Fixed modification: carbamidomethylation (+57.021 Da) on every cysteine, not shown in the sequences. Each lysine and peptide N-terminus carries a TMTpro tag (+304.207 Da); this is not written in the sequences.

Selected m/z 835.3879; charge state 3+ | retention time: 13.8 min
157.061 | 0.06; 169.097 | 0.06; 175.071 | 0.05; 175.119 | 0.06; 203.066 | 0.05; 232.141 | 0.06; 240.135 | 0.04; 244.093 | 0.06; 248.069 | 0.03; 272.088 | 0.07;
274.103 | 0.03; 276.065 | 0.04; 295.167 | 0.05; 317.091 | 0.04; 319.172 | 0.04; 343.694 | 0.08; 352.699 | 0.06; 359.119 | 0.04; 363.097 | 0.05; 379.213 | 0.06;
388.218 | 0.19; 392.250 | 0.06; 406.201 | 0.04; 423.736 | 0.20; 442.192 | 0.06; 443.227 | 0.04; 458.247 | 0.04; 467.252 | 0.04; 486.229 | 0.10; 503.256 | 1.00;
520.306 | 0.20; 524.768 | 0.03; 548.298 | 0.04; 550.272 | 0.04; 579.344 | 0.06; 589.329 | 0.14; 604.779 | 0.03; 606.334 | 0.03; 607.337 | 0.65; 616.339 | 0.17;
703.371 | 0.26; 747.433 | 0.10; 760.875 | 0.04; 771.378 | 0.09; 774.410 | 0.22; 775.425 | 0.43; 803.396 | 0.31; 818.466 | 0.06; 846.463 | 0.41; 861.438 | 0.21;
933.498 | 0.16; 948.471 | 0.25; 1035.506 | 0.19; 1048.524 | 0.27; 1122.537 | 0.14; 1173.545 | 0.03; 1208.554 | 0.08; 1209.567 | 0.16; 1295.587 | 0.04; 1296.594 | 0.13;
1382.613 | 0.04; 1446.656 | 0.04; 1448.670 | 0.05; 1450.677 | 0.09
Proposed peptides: {"SQSPAASDCSSSSSSASLPSSGR": "confident"}
Modified residues: only the fixed ones
Chemical formula: C91[13C]7H163N29[15N]2O43S
Mass error: +0.1 ppm
Measured neutral mass: 2503.142 Da
Fragment annotation: 157.061: internal SS-H2O, 169.097: internal PA, 175.071: internal SS, 175.119: y1, 203.066: internal SD, 232.141: y2, 240.135: internal PAA, 248.069: internal CS, 274.103: internal ASD, 276.065: internal DC, 319.172: y3, 363.097: internal SDC, 392.250: b1, 406.201: y4, 442.192: internal PAASD, 486.229: y5-NH3, 503.256: y5, 520.306: b2, 579.344: a3, 589.329: b3-H2O, 607.337: b3, 616.339: y6, 703.371: y7, 747.433: a5, 774.410: y8, 775.425: b5, 818.466: a6, 846.463: b6, 861.438: y9, 933.498: b7, 948.471: y10, 1035.506: y11, 1048.524: b8, 1122.537: y12, 1208.554: b9, 1209.567: y13, 1295.587: b10, 1296.594: y14, 1382.613: b11

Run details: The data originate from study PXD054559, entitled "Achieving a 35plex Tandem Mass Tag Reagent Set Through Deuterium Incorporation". Taxon: Homo sapiens. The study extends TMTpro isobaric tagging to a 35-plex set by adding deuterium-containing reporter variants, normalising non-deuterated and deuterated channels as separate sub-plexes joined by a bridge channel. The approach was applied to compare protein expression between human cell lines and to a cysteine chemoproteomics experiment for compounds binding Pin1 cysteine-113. Recorded for this sample: material: cells. Protease used: trypsin. Fragmentation was carried out by HCD.